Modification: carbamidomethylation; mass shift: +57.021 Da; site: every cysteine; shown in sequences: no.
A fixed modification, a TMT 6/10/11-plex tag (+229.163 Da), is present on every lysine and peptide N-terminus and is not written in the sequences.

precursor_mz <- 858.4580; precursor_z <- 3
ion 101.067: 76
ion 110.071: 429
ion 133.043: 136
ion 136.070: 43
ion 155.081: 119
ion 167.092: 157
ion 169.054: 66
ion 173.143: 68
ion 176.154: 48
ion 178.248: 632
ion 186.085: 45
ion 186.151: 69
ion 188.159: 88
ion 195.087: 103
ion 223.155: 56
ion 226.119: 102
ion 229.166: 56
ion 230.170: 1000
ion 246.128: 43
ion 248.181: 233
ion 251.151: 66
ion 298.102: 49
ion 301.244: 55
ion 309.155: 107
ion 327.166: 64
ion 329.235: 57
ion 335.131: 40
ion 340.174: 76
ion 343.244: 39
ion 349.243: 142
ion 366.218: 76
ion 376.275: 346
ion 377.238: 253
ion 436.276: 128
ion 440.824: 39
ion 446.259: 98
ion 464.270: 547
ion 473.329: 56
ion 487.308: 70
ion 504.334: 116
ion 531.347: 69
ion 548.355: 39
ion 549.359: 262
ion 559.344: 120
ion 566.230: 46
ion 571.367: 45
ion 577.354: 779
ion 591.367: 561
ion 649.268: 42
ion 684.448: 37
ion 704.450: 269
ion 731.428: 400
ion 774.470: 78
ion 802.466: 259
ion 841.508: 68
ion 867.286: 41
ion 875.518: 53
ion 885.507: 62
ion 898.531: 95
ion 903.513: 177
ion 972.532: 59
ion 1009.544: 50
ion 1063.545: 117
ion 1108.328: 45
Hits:
1. FSLPGATCLQGEGQGHLSQK, 99%
Modified residues: only the fixed ones; Formula: C106[13C]8H183N29[15N]2O34S; Calculated mass: 2572.3474 Da; Precursor mass error: +1.9 ppm; Matched intensity: 75%; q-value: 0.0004; Protein: Gasdermin-D (GSDMD, P57764); Protein positions: 184-203; Taxon: Homo sapiens; Neutral mass: 2572.352 Da; Residues whose order the peaks leave open: P4-G5, L9-Q14
Peak annotations: tag ion = 230.17, b3 = 577.35, y3 = 591.37, b2 = 464.27, Imm-H = 110.07, b5 = 731.43, y1 = 376.28, y4 = 704.45, a3 = 549.36, b6 = 802.47, b1 = 377.24, b7 = 903.51, int(GH-CO) = 167.09, a1 = 349.24, Imm-C(cam) = 133.04, a2 = 436.28, b3-H2O = 559.34, int(PG) = 155.08, b8 = 1063.55, y2 = 504.33, int(GH) = 195.09, int(PGA) = 226.12, b2-H2O = 446.26, y6 = 898.53, a6 = 774.47, y2-NH3 = 487.31, y5 = 841.51, int(HL) = 251.15, int(PGAT) = 327.17, b7-H2O = 885.51, int(HL-CO) = 223.16, a7 = 875.52, int(QG) = 186.09

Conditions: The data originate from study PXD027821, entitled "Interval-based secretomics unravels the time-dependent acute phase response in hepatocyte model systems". Species sampled: Homo sapiens. Experimental condition: material: secretome (cell culture supernatant). The proteins were cleaved with trypsin. Acquired on Q Exactive.